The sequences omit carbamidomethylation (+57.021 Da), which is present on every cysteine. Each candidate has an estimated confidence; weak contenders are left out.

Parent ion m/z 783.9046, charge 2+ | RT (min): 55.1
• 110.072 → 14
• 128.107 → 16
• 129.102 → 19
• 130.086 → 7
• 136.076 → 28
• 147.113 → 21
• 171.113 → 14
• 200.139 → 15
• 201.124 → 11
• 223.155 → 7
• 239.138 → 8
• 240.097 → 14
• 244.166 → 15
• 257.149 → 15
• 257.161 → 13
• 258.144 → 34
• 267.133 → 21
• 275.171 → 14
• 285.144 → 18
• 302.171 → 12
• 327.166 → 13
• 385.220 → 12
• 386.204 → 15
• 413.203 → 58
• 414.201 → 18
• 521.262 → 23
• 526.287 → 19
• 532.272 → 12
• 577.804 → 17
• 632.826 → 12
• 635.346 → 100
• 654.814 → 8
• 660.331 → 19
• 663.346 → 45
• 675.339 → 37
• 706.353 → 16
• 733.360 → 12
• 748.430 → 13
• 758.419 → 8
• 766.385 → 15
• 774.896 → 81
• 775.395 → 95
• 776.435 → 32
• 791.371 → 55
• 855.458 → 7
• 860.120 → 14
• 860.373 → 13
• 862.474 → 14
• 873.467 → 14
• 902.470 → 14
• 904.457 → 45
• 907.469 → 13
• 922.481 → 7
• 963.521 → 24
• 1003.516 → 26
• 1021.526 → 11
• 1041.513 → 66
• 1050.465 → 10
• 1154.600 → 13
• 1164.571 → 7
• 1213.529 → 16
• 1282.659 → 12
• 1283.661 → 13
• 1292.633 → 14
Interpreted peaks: 147.113 [y1 +K]; 275.171 [y2 +Q]; 532.272 [y4 +EQ]; 660.331 [y5 +Q]; 791.371 [y6 +M]; 904.457 [y7 +I]; 1041.513 [y8 +H]; 521.262 [y8^2]; 1154.600 [y9 +L]; 577.804 [y9^2]; 1282.659 [y10 +Q]; 706.353 [y11^2 +E]; 285.144 [b2 +[Acetyl]-LE]; 413.203 [b3 +Q]; 526.287 [b4 +L]; 663.346 [b5 +H]; 776.435 [b6 +I]; 907.469 [b7 +M]; 1164.571 [b9 +QE]; 1292.633 [b10 +Q]; 129.102 [y1-H2O]; 130.086 [y1-NH3]; 257.161 [y2-H2O]; 258.144 [y2-NH3]; 385.220 [y3-H2O]; 386.204 [y3-NH3]; 632.826 [y10-H2O^2]; 267.133 [b2-H2O]; 758.419 [b6-H2O]; 128.107 [a1]; 257.149 [a2]; 748.430 [a6]; 774.896 [parent-H2O^2]; 110.072 [immonium H]; 775.395 [parent-H2O^2 isotope]; 1283.661 [y10 isotope]
Peptide call: [Acetyl]-LEQLHIMQEQQK (near certain)
Mods: acetylation on the N-terminus; Theoretical neutral mass: 1565.7872 Da; Mass error: +4.8 ppm; Share of listed intensity explained: 65%; Backbone bonds with an ion: 11 of 11; Taxon: Homo sapiens; Neutral mass: 1565.795 Da; Order not fixed by the main ion series: none

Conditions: Organism(s): Homo sapiens. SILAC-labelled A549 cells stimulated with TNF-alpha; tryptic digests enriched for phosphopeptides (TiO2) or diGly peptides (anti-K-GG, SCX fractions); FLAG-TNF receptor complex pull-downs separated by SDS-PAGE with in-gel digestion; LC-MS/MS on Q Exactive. Sample conditions: strain: A549; material: cells; treatment: TNF-alpha; extract: FLAG-TNF receptor complex pull-down, in-gel digestion; method: SILAC labelling; fraction: 3. Proteins were subjected to digestion with trypsin. Dissociation method: HCD.